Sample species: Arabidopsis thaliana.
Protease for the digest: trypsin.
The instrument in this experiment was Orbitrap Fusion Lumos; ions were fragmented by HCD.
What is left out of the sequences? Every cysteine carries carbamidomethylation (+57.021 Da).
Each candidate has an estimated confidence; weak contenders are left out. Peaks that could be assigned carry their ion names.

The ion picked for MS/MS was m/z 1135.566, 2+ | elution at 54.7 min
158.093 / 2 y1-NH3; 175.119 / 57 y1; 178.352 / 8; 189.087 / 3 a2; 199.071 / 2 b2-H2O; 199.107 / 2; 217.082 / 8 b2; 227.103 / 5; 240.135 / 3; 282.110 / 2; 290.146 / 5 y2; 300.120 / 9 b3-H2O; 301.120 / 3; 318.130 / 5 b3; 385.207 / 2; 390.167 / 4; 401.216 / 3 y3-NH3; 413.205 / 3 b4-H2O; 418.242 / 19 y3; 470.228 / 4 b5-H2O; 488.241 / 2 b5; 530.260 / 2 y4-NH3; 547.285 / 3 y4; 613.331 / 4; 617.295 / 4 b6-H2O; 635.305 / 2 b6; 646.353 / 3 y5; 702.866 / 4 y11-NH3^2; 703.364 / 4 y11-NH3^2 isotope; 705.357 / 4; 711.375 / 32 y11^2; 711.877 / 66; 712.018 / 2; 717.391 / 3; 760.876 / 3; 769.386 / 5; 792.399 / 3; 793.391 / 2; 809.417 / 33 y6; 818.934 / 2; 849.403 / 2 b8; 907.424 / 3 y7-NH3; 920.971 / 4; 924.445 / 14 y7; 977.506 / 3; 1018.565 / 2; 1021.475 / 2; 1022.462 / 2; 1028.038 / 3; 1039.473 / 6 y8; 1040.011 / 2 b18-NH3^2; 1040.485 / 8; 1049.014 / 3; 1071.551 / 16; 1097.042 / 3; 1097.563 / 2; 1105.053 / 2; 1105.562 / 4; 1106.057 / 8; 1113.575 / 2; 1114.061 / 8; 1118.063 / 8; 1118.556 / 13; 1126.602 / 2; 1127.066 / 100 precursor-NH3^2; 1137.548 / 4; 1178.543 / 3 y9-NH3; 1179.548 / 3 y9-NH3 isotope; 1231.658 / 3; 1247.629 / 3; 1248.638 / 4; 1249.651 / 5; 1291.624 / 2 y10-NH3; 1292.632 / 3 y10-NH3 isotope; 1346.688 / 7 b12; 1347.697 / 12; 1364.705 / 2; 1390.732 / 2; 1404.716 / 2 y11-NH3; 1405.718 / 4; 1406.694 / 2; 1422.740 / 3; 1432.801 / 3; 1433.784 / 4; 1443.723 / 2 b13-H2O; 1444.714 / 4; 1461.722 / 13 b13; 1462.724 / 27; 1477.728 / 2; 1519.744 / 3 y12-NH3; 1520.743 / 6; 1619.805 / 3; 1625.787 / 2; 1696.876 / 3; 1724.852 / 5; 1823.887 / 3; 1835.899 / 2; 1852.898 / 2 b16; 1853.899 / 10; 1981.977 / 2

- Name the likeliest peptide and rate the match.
  ESTLGFVDLLRDDYVEKDR
Match probability: 99%

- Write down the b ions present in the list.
  b2, b3, b5, b6, b8, b12, b13 and b16.

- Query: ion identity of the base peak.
  The annotation at m/z 1127.066 is precursor-NH3^2, which stands for the whole peptide after loss of ammonia.

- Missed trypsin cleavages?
  missed=2; after R11 and K17.